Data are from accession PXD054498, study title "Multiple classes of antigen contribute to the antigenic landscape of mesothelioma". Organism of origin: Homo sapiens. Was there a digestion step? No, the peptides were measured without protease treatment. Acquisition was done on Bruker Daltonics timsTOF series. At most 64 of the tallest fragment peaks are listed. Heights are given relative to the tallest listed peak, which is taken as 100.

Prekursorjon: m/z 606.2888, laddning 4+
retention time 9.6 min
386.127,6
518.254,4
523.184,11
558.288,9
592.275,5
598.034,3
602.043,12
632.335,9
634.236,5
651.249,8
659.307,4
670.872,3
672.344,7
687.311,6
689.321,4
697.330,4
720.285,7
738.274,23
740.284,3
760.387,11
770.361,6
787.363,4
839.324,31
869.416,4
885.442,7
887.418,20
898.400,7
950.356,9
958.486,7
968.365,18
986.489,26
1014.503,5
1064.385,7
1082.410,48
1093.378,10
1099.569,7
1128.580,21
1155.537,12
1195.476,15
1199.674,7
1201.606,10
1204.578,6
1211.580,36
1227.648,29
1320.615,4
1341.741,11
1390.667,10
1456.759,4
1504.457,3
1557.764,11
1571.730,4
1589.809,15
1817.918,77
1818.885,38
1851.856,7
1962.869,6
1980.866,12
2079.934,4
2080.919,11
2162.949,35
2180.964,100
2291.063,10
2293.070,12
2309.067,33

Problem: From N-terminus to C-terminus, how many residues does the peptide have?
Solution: 21 residues long.

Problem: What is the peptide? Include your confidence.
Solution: IKTVETRDGQVINETSQHHDD [0.99]

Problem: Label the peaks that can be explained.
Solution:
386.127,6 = y3
518.254,4 = ?
523.184,11 = y4
558.288,9 = ?
592.275,5 = ?
598.034,3 = ?
602.043,12 = precursor-NH3^4+
632.335,9 = ?
634.236,5 = y5-NH3
651.249,8 = y5
659.307,4 = ?
670.872,3 = b12^2+
672.344,7 = ?
687.311,6 = ?
689.321,4 = ?
697.330,4 = ?
720.285,7 = y6-H2O
738.274,23 = y6
740.284,3 = ?
760.387,11 = ?
770.361,6 = y20^3+
787.363,4 = ?
839.324,31 = y7
869.416,4 = ?
885.442,7 = ?
887.418,20 = ?
898.400,7 = ?
950.356,9 = y8-H2O
958.486,7 = ?
968.365,18 = y8
986.489,26 = ?
1014.503,5 = ?
1064.385,7 = y9-H2O
1082.410,48 = y9
1093.378,10 = ?
1099.569,7 = ?
1128.580,21 = b10
1155.537,12 = ?
1195.476,15 = y10
1199.674,7 = a11
1201.606,10 = ?
1204.578,6 = ?
1211.580,36 = precursor^2+
1227.648,29 = b11
1320.615,4 = ?
1341.741,11 = ?
1390.667,10 = ?
1456.759,4 = ?
1504.457,3 = ?
1557.764,11 = ?
1571.730,4 = ?
1589.809,15 = ?
1817.918,77 = ?
1818.885,38 = ?
1851.856,7 = y16
1962.869,6 = y17-H2O
1980.866,12 = y17
2079.934,4 = y18
2080.919,11 = ?
2162.949,35 = y19-H2O
2180.964,100 = y19
2291.063,10 = y20-H2O
2293.070,12 = ?
2309.067,33 = y20